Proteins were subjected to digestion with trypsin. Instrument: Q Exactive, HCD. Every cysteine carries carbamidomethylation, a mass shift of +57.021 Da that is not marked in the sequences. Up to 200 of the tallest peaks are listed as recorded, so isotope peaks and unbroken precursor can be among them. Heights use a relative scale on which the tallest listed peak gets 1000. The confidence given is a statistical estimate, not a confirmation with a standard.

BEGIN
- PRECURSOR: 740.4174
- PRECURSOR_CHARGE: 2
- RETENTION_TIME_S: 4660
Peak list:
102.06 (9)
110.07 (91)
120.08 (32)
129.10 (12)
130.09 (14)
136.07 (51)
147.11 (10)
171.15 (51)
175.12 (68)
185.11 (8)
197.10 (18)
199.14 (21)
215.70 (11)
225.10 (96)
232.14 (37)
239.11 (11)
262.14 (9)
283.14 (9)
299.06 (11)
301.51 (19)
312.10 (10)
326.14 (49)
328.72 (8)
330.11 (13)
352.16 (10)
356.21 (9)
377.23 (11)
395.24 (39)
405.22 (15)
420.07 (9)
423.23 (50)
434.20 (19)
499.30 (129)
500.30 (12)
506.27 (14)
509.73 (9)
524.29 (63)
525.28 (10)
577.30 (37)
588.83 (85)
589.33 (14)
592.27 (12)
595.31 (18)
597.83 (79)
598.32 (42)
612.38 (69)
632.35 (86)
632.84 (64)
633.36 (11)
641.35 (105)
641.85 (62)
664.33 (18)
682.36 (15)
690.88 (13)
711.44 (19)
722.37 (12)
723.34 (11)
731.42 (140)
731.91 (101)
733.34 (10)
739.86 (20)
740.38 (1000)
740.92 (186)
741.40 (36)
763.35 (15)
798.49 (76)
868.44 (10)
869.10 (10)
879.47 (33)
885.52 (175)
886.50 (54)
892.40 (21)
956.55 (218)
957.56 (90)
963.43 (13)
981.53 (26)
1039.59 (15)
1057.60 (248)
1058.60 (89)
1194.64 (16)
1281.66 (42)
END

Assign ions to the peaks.
110.07 [immonium H] | 171.15 [a2] | 175.12 [y1] | 197.10 [int SH-CO] | 199.14 [b2] | 225.10 [int SH] | 239.11 [int HT] | 405.22 [b4-H2O] | 423.23 [b4] | 499.30 [y4] | 506.27 [b5-H2O] | 524.29 [b5] | 577.30 [b6-H2O] | 588.83 [y11-H2O^2+] | 595.31 [b6] | 597.83 [y11^2+] | 612.38 [y5] | 632.35 [y12-H2O^2+] | 632.84 [y12-H2O^2+ 13C] | 641.35 [y12^2+] | 641.85 [y12^2+ 13C] | 664.33 [b7-H2O] | 682.36 [b7] | 690.88 [y13^2+] | 711.44 [y6] | 731.42 [precursor-H2O^2+] | 731.91 [precursor-H2O^2+ 13C] | 798.49 [y7] | 868.44 [b9] | 885.52 [y8] | 956.55 [y9] | 957.56 [y9 13C] | 981.53 [b10] | 1039.59 [y10-H2O] | 1057.60 [y10] | 1058.60 [y10 13C] | 1194.64 [y11]

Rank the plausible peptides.
VVSHTASSVLPQVR
Assignment confidence: firm, 99%

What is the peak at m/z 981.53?
It is b10 at m/z 981.53: the first 10 residues (VVSHTASSVL), charge 1+.

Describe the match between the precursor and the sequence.
By calculation the m/z is 740.4175, which means an error of -0.2 ppm.

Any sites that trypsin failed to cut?
None were missed.